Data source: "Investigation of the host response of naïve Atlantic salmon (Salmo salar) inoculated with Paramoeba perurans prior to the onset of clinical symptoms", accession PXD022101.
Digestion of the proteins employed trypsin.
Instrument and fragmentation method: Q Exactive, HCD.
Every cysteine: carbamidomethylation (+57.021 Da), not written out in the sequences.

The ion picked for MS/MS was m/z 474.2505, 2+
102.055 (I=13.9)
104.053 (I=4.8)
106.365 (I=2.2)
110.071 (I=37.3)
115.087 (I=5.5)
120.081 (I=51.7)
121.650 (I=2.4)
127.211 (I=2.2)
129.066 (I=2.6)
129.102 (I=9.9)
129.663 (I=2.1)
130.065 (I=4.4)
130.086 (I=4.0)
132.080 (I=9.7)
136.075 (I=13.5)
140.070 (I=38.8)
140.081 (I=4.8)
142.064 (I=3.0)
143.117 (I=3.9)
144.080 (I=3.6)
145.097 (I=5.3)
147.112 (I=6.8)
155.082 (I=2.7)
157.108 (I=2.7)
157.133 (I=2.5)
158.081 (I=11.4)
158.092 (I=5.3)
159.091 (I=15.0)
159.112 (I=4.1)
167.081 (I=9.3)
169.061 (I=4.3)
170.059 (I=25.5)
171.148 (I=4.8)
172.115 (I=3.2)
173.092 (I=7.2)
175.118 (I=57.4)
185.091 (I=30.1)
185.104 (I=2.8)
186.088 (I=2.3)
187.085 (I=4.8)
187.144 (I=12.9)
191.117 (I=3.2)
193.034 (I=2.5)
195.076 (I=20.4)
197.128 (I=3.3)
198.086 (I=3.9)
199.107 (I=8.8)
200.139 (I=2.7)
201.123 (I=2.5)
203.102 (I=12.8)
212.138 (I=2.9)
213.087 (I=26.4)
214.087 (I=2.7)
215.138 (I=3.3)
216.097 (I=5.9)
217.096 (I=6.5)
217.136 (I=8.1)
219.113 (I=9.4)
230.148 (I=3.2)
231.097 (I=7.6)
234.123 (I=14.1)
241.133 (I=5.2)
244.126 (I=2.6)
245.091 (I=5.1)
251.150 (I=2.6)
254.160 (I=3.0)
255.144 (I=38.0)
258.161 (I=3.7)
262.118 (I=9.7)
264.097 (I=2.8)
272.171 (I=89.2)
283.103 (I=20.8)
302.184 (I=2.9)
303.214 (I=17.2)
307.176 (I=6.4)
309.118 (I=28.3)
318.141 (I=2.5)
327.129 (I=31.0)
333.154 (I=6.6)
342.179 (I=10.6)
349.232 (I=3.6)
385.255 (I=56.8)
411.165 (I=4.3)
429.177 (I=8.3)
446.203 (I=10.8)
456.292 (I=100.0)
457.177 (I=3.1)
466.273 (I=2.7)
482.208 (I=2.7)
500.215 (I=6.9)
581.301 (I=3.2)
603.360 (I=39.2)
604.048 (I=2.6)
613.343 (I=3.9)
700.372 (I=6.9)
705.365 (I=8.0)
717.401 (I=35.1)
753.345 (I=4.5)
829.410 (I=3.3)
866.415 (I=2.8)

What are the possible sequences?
{"ETNFALPR": 0.99}

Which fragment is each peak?
175.118 [y1], 272.171 [y2], 385.255 [y3], 456.292 [y4], 603.360 [y5], 302.184 [y5^2], 717.401 [y6], 231.097 [b2], 157.108 [y1-18], 158.092 [y1-17], 254.160 [y2-18], 255.144 [y2-17], 700.372 [y6-17], 213.087 [b2-18], 327.129 [b3-18], 102.055 [a1], 203.102 [a2], 191.117 [FA-28 internal], 198.086 [TN-18 internal], 216.097 [TN internal], 219.113 [FA internal], 234.123 [NF-28 internal], 262.118 [NF internal], 333.154 [NFA internal], 120.081 [F immonium]

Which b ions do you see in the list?
b2.

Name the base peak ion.
m/z 456.292 is labelled y4, which refers to the last 4 residues (ALPR), charge 1+.